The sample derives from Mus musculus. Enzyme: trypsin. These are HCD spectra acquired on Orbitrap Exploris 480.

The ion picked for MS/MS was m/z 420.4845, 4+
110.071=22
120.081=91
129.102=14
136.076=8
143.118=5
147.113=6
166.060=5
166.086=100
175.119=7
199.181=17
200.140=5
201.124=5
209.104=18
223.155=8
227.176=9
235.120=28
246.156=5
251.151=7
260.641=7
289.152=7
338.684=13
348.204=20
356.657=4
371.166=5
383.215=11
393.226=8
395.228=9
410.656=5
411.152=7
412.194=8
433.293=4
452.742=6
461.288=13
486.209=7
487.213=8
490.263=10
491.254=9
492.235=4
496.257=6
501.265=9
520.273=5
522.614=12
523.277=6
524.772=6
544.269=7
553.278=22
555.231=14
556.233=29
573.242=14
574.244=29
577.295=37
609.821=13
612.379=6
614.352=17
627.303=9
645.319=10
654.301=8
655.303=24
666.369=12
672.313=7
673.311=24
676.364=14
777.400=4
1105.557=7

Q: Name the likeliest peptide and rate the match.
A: LPHIIGGSDLVGHHAR
Probability correct: 0.99

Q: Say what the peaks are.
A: 110.071: imm H, 175.119: y1, 246.156: y2, 260.641: y4++, 289.152: y5++, 338.684: y6++, 348.204: b3, 383.215: y3, 395.228: y7++, 433.293: a4, 452.742: y8++, 461.288: b4, 490.263: y14+++, 496.257: y9++, 520.273: y4, 522.614: y15+++, 524.772: y10++, 544.269: y11-H2O++, 553.278: y11++, 577.295: y5, 609.821: y12++, 666.369: y13++, 676.364: y6, 1105.557: y11

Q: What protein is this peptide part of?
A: Nibrin (Nbn, Q9R207), residues 697 to 712.